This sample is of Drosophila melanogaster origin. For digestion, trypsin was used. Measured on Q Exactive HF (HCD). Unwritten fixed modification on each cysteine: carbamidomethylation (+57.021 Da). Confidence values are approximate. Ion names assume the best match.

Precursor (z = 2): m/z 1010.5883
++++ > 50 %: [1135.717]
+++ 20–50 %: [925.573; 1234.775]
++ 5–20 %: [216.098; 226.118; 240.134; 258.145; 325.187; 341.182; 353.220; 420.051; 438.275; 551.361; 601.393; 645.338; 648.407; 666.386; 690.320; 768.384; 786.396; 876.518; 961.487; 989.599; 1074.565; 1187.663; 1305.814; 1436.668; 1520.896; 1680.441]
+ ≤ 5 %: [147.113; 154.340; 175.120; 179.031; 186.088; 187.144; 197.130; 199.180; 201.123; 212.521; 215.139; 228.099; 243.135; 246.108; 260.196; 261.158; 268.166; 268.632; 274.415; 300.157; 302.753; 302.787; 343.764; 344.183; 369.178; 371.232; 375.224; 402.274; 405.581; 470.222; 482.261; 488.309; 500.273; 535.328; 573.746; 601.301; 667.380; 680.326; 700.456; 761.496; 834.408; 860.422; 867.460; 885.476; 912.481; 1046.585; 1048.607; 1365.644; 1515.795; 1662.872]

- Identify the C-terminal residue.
  K = lysine.

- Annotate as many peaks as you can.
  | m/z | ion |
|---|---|
| 147.11 | y1 |
| 260.20 | y2 |
| 375.22 | y3 |
| 488.31 | y4 |
| 601.39 | y5 |
| 700.46 | y6 |
| 925.57 | y8 |
| 1135.72 | y10 |
| 1234.78 | y11 |
| 1305.81 | y12 |
| 1520.90 | y14 |
| 258.15 | b3 |
| 371.23 | b4 |
| 500.27 | b5 |
| 786.40 | b8 |
| 885.48 | b9 |
| 240.13 | b3-H2O |
| 353.22 | b4-H2O |
| 482.26 | b5-H2O |
| 768.38 | b8-H2O |
| 867.46 | b9-H2O |
| 187.14 | int(TL-CO) |
| 197.13 | int(VP) |
| 201.12 | int(VT) |
| 215.14 | int(TL) |
| 216.10 | int(SQ) |
| 226.12 | int(PQ) |
| 243.14 | int(LE) |
| 268.17 | int(AVP) |
| 325.19 | int(PQV) |
| 344.18 | int(TLE) |
| 438.28 | int(IPQV) |
| 535.33 | int(PIPQV) |
| 648.41 | int(PIPQVL) |
| 666.39 | int(PQVLID) |

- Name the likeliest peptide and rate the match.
    GVTLESQAVPIPQVLIDIK | 0.99

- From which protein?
  Alpha-mannosidase (LManII, Q8IPB7), residues 534 to 552.

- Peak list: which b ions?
  b3, b4, b5, b8 and b9.

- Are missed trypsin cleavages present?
  No site was missed.

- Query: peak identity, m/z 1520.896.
  m/z 1520.896: y14, the last 14 residues (SQAVPIPQVLIDIK), charge 1+.